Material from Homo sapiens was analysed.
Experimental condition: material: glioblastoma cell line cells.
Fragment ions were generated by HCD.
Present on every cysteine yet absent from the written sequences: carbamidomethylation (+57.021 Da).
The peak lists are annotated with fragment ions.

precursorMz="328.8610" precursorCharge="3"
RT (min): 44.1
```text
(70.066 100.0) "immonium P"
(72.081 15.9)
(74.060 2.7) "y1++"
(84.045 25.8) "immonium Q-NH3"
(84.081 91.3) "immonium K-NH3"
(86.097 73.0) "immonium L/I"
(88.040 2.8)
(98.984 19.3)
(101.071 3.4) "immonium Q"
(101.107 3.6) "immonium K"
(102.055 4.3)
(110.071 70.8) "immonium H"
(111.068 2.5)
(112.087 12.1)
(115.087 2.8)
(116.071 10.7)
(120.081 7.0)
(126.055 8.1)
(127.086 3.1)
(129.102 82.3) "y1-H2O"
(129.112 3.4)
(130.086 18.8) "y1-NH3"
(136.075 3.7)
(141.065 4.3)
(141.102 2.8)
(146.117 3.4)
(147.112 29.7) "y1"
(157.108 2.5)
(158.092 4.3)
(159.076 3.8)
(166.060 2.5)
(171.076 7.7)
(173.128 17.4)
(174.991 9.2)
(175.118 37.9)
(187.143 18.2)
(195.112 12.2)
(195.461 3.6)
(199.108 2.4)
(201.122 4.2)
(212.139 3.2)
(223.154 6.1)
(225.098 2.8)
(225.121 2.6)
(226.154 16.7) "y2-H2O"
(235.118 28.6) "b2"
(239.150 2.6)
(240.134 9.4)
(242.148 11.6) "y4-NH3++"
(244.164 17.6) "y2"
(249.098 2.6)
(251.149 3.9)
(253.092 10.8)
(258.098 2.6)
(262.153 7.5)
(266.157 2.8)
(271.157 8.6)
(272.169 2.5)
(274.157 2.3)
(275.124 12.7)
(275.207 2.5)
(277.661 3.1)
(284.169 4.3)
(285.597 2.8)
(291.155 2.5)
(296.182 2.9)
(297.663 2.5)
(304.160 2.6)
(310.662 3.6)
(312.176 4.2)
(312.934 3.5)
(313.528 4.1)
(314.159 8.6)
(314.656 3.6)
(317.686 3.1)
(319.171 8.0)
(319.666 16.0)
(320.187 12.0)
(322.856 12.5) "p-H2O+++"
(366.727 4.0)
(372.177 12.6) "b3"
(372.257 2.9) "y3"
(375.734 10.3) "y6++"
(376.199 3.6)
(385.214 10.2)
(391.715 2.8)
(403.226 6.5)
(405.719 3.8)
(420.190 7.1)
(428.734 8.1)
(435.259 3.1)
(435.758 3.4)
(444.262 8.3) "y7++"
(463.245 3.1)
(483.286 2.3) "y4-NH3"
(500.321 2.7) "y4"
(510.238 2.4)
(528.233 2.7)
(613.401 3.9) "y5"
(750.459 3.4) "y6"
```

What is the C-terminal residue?
Lysine (K).

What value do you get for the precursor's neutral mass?
Neutral mass: 983.561 Da; formula: (m/z − 1.00728) × 3.

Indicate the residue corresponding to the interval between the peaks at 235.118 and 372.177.
Delta = 137.059; match: histidine (H) (residue mass 137.059).

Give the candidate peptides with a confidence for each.
#1 PHHIQKPK | 99%

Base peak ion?
The peak at m/z 70.066 is assigned to immonium P, which represents the immonium ion of proline.